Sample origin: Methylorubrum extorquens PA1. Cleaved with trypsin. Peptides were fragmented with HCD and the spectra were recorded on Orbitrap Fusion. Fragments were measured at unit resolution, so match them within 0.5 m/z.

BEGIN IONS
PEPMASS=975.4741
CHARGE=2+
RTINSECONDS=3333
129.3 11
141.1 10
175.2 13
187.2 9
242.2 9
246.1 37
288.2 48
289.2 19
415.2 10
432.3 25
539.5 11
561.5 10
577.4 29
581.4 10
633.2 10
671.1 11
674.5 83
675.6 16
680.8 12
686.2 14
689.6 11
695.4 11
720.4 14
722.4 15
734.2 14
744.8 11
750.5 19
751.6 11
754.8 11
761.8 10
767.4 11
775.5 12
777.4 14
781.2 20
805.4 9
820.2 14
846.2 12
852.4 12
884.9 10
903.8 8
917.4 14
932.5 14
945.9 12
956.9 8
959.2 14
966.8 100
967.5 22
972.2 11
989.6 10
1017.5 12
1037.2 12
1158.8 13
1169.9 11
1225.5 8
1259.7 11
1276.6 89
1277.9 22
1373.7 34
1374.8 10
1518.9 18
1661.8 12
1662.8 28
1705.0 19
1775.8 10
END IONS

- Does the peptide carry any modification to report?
  No, none to report.

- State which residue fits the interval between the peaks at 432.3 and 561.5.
  That is a gap of 129.2, so it matches glutamate (E) (residue mass 129.0).

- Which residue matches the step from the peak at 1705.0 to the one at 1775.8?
  Spacing 70.8 -> alanine (A), residue mass 71.0.

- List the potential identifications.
  RAGYEPVMLGSDLEGEAR, confident, 99%

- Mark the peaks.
  129.3 is a1, 175.2 is y1, 246.1 is y2, 432.3 is y4, 561.5 is y5, 577.4 is b5, 674.5 is y6 or b6, 695.4 is b13^2, 966.8 is precursor-18^2, 989.6 is a9, 1017.5 is b9, 1259.7 is b12-17 or y12-17, 1276.6 is y12, 1373.7 is y13, 1374.8 is y13+i, 1518.9 is b14, 1705.0 is b16, 1775.8 is b17

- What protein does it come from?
  Glycerate kinase (KEC54_15440, A0AAX3WA75), residues 284 to 301 (other genes whose proteins hold it: 2).